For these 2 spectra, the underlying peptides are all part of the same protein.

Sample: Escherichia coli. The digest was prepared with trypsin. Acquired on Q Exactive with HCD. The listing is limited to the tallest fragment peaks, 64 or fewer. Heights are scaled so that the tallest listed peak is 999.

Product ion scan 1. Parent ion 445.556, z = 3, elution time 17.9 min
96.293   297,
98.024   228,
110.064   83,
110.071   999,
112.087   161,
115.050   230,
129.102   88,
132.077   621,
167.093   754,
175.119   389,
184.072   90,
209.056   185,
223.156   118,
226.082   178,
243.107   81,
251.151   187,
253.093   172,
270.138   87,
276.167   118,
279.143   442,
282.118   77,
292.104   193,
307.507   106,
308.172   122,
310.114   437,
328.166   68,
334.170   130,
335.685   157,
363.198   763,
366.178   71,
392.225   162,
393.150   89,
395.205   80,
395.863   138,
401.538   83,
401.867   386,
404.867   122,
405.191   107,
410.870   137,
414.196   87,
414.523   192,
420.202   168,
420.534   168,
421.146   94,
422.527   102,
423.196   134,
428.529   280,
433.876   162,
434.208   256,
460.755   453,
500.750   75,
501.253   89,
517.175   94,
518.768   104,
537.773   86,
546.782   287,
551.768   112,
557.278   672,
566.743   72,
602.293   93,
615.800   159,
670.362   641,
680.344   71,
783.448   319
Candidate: NQGDHLLH(cam)STR
P(correct): 90%
Not ruled out: none found
What each peak is: {"imm. H": 110.071, "imm. R-NH3": 112.087, "y1": 175.119, "int. HL-CO": 223.156, "b2-NH3": 226.082, "b2": 243.107, "int. HL": 251.151, "int. DH": 253.093, "y4-H2O(2+)": 270.138, "y2": 276.167, "y4(2+)": 279.143, "b3-H2O": 282.118, "int. LH(cam)": 308.172, "int. GDH": 310.114, "y5(2+)": 335.685, "y3": 363.198, "int. DHL": 366.178, "y6(2+)": 392.225, "int. LH(cam)S": 395.205, "int. GDHL": 423.196, "y7(2+)": 460.755, "y9-H2O(2+)": 537.773, "y9(2+)": 546.782, "y4": 557.278, "y10-NH3(2+)": 602.293, "y5": 670.362, "y6": 783.448}

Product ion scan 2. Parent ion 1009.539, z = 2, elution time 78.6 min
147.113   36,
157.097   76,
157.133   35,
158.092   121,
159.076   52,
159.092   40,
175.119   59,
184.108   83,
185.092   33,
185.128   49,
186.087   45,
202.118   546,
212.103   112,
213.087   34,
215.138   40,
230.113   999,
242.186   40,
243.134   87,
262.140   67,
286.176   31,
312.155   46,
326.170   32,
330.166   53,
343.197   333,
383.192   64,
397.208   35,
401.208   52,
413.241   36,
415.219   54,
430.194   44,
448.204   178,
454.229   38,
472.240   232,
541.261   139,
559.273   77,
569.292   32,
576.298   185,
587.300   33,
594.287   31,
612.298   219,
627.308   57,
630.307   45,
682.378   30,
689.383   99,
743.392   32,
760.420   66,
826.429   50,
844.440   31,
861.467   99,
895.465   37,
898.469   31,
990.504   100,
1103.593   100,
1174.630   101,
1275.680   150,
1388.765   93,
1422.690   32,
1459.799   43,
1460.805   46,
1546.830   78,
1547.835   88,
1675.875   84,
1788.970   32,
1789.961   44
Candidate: (cam)-TAIESALTALETALKGEDK
P(correct): 85%
Not ruled out: none found
What each peak is: {"y1": 147.113, "int. AI-CO": 157.133, "b1": 159.076, "int. AI": 185.128, "a2": 202.118, "b2-H2O": 212.103, "int. LT": 215.138, "b2": 230.113, "int. LK": 242.186, "int. IE": 243.134, "y2": 262.140, "int. ALT": 286.176, "int. IES-H2O": 312.155, "int. IES": 330.166, "b3": 343.197, "int. TALE": 415.219, "y4-H2O": 430.194, "y4": 448.204, "b4-H2O": 454.229, "b4": 472.240, "b5-H2O": 541.261, "b5": 559.273, "y5": 576.298, "b6-H2O": 612.298, "b6": 630.307, "y6": 689.383, "b7": 743.392, "y7": 760.420, "b8-H2O": 826.429, "b8": 844.440, "y8": 861.467, "y9": 990.504, "y10": 1103.593, "y11": 1174.630, "y12": 1275.680, "y13": 1388.765, "y14": 1459.799, "y14 isotope": 1460.805, "y15": 1546.830, "y15 isotope": 1547.835, "y16": 1675.875, "y17": 1788.970, "y17 isotope": 1789.961}

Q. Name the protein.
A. Chaperone protein DnaK (dnaK, P0A6Z0).

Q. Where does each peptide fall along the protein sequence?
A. NQGDHLLHSTR (537-547), TAIESALTALETALKGEDK (563-581).

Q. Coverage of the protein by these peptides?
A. The protein has 638 residues and they cover 30 of them (5%).